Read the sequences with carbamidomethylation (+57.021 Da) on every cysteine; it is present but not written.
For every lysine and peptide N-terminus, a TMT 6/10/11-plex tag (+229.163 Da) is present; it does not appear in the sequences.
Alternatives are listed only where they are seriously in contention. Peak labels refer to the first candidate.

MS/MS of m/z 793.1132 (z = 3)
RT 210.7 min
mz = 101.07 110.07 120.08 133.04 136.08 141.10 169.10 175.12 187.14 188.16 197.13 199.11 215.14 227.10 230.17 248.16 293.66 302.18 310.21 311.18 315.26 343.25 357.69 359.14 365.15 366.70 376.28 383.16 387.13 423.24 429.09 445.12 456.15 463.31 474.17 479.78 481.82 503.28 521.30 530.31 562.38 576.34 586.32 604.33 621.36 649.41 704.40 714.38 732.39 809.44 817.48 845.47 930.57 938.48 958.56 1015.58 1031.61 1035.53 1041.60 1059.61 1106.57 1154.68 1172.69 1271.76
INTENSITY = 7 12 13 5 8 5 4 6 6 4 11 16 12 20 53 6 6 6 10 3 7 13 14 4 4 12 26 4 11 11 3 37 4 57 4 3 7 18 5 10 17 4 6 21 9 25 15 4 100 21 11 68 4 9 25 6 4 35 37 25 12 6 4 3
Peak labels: y1 +K at 376.28, y2 +S at 463.31, y3 +V at 562.38, y4 +S at 649.41, y5 +C at 809.44, y6 +E at 938.48, y7 +P at 1035.53, y8 +A at 1106.57, b1 +I at 343.25, b2 +C at 503.28, b3 +T at 604.33, b4 +Q at 732.39, b5 +L at 845.47, b6 +L at 958.56, b7 +T at 1059.61, b8 +L at 1172.69, b9 +V at 1271.76, b3-H2O at 586.32, b4-H2O at 714.38, b7-H2O at 1041.60, b8-H2O at 1154.68, a1 at 315.26, a3 at 576.34, a4 at 704.40, a5 at 817.48, a6 at 930.57, a7 at 1031.61, int. AP-CO at 141.10, int. AP at 169.10, int. LT-CO at 187.14, int. LT-H2O at 197.13, int. PE-CO at 199.11, int. LT at 215.14, int. PE at 227.10, int. PEC at 387.13, int. PECS at 474.17, imm(Q) at 101.07, imm(C(cam)) at 133.04, cleaved tag at 230.17
Best hit: ICTQLLTLVAPECSVSK (confidence 0.99)
Calculated monoisotopic mass: 2376.3162 Da
Precursor mass error: +0.6 ppm
Share of listed intensity explained: 78%
Cleavages seen: 16 of 16
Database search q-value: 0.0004
Protein match: Mucin-6 (MUC6, Q6W4X9)
Position in protein: 231-247
Protein's organism: Homo sapiens
Order not shown by the fragments: none

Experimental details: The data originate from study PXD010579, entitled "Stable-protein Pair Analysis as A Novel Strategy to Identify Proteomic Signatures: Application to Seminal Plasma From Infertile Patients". The sample was prepared from Homo sapiens. The study sought seminal plasma proteome signatures of infertile men grouped by semen parameters (normozoospermic, asthenozoospermic, oligozoospermic, azoospermic; 4 each). It used TMT 10-plex quantification in two multiplex pools, each with 8 patient samples plus a pooled internal control, and analysed stable-protein pairs. The single deposited run is one multiplexed pool mixing several patient groups. Protein digestion was performed with trypsin. The spectra come from LTQ Orbitrap Velos, and fragmentation was by HCD.